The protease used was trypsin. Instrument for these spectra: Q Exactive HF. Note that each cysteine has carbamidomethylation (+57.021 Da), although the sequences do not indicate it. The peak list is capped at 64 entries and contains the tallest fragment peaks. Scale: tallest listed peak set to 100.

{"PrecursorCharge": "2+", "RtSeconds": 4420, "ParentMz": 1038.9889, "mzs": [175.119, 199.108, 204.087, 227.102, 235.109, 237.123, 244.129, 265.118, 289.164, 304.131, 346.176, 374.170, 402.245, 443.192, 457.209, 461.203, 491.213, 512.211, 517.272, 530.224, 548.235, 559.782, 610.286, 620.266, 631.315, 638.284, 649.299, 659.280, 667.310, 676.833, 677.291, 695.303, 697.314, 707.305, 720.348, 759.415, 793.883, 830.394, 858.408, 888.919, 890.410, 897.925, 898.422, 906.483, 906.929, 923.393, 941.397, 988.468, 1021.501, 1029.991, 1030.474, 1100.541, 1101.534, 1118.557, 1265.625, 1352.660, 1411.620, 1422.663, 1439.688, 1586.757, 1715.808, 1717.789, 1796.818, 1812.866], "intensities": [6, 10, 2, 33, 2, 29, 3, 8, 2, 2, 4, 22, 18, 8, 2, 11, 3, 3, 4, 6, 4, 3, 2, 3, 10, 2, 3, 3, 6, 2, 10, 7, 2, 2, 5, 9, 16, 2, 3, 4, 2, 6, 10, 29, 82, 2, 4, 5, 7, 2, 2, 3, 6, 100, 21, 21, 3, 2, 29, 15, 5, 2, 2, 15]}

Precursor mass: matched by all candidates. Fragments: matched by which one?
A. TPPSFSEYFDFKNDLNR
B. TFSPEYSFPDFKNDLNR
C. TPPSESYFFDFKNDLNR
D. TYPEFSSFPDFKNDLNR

D, that is, TYPEFSSFPDFKNDLNR.

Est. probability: 99%
Marked peaks:
mz,ion
175.119,y1
199.108,int(PE-CO)
227.102,int(PE)
235.109,int(FS)
237.123,a2
265.118,b2
289.164,y2
374.170,int(PEF)
402.245,y3
461.203,int(PEFS)
491.213,b4
517.272,y4
548.235,int(PEFSS)
559.782,y9++
610.286,a5
620.266,b5-H2O
631.315,y5
638.284,b5
676.833,y11++
695.303,int(PEFSSF)
707.305,b6-H2O
720.348,y12++
759.415,y6
793.883,y13++
858.408,y14++
897.925,y15-H2O++
898.422,y15-NH3++
906.483,y7
906.929,y15++
941.397,b8-H2O
988.468,y16++
1021.501,y8
1030.474,p-NH3++
1100.541,y9-H2O
1101.534,y9-NH3
1118.557,y9
1265.625,y10
1352.660,y11
1422.663,y12-NH3
1439.688,y12
1586.757,y13
1715.808,y14
1812.866,y15